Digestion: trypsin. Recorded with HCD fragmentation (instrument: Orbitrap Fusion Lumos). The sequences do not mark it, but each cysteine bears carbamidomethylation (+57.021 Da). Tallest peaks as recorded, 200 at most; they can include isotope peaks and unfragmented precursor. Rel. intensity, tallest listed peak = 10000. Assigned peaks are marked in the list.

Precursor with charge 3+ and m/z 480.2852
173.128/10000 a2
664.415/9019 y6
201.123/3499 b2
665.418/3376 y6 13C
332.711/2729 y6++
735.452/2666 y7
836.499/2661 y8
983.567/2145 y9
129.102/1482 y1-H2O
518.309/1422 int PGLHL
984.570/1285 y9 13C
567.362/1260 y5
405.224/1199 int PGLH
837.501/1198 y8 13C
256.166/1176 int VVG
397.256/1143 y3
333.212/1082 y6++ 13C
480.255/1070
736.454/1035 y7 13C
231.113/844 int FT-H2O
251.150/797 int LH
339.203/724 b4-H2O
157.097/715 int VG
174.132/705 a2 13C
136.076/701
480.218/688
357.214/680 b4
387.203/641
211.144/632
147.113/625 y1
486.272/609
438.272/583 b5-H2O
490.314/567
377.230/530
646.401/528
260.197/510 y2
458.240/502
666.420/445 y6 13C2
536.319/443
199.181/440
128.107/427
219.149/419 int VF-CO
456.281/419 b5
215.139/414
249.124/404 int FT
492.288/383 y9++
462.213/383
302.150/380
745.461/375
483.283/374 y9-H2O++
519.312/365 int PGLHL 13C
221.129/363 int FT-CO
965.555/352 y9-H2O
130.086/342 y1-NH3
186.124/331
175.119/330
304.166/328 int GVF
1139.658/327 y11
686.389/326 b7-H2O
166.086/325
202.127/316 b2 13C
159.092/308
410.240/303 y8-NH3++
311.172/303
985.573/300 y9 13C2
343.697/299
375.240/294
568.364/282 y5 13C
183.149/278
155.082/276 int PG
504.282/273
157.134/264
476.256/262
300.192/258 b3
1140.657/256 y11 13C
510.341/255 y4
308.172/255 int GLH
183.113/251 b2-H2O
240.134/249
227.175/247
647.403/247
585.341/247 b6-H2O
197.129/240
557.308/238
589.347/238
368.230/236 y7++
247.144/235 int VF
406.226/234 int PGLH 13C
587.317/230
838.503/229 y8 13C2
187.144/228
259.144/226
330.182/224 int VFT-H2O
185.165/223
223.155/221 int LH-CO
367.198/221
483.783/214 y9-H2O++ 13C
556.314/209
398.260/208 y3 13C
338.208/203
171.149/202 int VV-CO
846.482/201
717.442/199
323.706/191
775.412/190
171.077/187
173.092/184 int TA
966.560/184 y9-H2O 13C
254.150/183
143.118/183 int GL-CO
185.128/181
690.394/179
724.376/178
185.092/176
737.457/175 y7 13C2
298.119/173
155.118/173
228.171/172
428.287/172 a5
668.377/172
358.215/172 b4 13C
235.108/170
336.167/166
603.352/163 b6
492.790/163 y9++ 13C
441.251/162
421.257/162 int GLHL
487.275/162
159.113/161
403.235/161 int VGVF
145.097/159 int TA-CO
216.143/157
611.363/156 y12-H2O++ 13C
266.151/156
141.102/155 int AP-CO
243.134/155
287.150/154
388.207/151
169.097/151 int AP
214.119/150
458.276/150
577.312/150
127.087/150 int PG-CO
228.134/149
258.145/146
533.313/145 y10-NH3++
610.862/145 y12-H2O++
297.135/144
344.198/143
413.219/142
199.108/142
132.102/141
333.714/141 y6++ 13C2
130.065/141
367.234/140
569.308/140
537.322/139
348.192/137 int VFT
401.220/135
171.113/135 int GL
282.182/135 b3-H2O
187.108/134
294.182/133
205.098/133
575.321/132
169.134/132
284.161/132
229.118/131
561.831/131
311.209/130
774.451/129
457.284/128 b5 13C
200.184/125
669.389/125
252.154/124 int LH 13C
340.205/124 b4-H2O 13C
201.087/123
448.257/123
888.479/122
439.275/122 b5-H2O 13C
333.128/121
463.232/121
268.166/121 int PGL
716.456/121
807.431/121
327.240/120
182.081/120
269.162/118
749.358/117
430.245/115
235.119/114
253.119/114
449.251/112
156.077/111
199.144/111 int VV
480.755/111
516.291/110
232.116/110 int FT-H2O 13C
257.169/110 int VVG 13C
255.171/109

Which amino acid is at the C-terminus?
Lysine, i.e. K.

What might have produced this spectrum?
TVVGVFTAPGLHLK
How sure: 99%
Alternative assignments: none close

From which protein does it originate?
Angiotensinogen (AGT, P01019), residues 198 to 211.

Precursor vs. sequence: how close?
Error in ppm: -0.4 (calculated m/z 480.2854).

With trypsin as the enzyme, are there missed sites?
Count: 0.

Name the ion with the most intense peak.
The peak at m/z 173.128 is a2: the first 2 residues (TV), charge 1+, minus CO.